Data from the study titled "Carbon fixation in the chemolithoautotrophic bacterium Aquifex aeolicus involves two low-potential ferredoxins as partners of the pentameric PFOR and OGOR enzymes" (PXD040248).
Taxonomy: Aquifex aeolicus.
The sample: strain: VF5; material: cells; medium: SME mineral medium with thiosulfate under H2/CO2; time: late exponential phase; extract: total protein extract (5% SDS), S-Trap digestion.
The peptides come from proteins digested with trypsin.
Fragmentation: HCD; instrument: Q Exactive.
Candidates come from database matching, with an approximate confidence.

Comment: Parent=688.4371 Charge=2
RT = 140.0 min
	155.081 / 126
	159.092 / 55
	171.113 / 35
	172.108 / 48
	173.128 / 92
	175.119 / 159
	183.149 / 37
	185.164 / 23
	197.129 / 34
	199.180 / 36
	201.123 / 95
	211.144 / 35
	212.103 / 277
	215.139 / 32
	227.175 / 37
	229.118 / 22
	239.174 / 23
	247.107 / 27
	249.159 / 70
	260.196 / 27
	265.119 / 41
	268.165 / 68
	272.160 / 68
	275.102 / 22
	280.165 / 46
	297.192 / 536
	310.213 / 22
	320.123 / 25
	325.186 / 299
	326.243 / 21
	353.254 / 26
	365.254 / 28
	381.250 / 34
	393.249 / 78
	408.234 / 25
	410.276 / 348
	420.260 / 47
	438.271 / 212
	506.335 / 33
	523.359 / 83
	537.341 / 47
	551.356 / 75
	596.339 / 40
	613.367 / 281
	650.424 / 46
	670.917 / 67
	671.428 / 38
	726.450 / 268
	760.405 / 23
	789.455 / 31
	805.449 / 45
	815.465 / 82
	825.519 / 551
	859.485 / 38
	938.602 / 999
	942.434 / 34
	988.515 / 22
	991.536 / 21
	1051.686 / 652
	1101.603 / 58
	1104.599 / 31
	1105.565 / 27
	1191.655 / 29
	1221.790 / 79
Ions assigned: {"175.119": "y1 +R", "613.367": "y5", "726.450": "y6 +I", "825.519": "y7 +V", "938.602": "y8 +I", "1051.686": "y9 +I", "1221.790": "y11 +GL", "155.081": "b2 +GP", "212.103": "b3 +G", "325.186": "b4 +L", "438.271": "b5 +I", "551.356": "b6 +I", "650.424": "b7 +V", "596.339": "y5-NH3", "420.260": "b5-H2O", "297.192": "a4", "410.276": "a5", "523.359": "a6", "171.113": "internal-GL", "183.149": "internal-IP-CO", "199.180": "internal-LI-CO", "201.123": "internal-ID-CO", "211.144": "internal-IP", "227.175": "internal-LI", "229.118": "internal-ID", "268.165": "internal-PGL", "310.213": "internal-VIP", "326.243": "internal-IIV", "381.250": "internal-PGLI"}
Ranked matches:
1. GPGLIIVIPIIDR (99%)
Modifications: none | Formula: C65H114N16O16 | Explained intensity: 80% | Cleavages seen: 8 of 12 | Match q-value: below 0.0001 | Source protein: Protein QmcA (ebs, O67057) | Species: Aquifex aeolicus | Measured neutral mass: 1374.860 Da